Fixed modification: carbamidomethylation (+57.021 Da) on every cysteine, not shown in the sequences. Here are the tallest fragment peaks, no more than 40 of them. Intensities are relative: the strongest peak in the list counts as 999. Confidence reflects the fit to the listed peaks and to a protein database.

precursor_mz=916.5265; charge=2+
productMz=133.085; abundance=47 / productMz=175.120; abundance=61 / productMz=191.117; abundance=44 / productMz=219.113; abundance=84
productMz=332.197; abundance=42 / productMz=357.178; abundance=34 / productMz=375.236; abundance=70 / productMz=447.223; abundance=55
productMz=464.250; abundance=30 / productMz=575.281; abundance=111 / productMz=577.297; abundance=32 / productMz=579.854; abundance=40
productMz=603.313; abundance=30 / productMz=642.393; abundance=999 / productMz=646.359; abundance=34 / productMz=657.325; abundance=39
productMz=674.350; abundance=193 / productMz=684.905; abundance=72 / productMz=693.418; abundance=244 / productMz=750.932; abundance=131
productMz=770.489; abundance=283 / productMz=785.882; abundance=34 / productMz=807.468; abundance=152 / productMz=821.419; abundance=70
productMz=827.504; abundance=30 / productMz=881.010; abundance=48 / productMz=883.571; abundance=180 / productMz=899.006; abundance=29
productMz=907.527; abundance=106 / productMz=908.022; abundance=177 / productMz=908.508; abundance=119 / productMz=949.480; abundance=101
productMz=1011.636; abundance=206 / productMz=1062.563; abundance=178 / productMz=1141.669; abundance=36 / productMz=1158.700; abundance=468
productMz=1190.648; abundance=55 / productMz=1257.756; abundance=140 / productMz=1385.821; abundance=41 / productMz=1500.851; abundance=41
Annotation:
y1	175.12
y3	375.24
y6	642.39
y7	770.49
y8	883.57
y9	1011.64
y10	1158.70
y10++	579.85
y11	1257.76
y12	1385.82
y12++	693.42
y13	1500.85
y13++	750.93
y14++	807.47
y15++	881.01
b2	219.11
b3	332.20
b4	447.22
b5	575.28
b6	674.35
b7	821.42
b8	949.48
b9	1062.56
b10	1190.65
y10-NH3	1141.67
y12-NH3++	684.91
b6-NH3	657.33
a2	191.12
a6	646.36
p-H2O++	907.53
p-NH3++	908.02
int. LDQ	357.18
Potential peptides: {"AFLDQVFQLKPGLSLR": "99%"}
Modifications: none
Molecular formula: C86H138N22O22
Cleavages seen: 12 of 15

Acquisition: Sample details: run type: standard. Fragmentation mode: HCD. These are synthetic peptides, not a digest.